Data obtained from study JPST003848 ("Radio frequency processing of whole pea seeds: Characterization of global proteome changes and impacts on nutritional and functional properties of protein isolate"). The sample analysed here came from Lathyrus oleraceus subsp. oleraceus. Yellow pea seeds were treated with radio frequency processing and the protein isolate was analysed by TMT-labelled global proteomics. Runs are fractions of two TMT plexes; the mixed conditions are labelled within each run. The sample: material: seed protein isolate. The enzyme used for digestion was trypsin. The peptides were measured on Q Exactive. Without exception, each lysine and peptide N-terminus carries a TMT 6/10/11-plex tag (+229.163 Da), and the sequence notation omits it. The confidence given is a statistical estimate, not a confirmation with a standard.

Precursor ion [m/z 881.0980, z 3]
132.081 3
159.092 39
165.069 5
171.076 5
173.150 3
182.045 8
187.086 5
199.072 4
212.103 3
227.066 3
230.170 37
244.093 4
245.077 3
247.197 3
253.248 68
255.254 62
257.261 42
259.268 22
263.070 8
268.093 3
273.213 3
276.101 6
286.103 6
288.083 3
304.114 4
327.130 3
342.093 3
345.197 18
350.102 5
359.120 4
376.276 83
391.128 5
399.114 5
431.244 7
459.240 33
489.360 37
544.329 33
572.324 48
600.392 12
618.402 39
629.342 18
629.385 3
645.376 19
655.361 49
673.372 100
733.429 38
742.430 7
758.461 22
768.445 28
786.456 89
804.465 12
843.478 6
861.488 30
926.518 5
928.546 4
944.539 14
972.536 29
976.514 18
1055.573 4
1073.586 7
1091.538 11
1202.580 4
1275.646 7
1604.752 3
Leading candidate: DNLTLWTSDM[Oxidation]QDDGADEIK
Confidence: 0.99
Error: +3.4 ppm | Explained intensity: 76% | Cleavages seen: 16 of 18 | Residues the ladder does not order: S8-D9, M10-Q11
What each peak is:
W immonium 159.092
int. DE-H2O 227.066
cleaved tag 230.170
int. QD 244.093
int. DE 245.077
int. DM[Oxidation] 263.070
int. M[Oxidation]Q 276.101
int. TSD-H2O 286.103
int. DDG 288.083
int. TSD 304.114
b1 345.197
int. SDM[Oxidation] 350.102
int. QDD 359.120
y1 376.276
int. DM[Oxidation]Q 391.128
y6++ 431.244
b2 459.240
y2 489.360
a3 544.329
b3 572.324
y3-H2O 600.392
y3 618.402
a4 645.376
b4-H2O 655.361
b4 673.372
y4 733.429
a5 758.461
b5-H2O 768.445
b5 786.456
y5 804.465
y6-H2O 843.478
y6 861.488
a6 944.539
b6 972.536
y7 976.514
b7-H2O 1055.573
b7 1073.586
y8 1091.538
y9-NH3 1202.580
b9 1275.646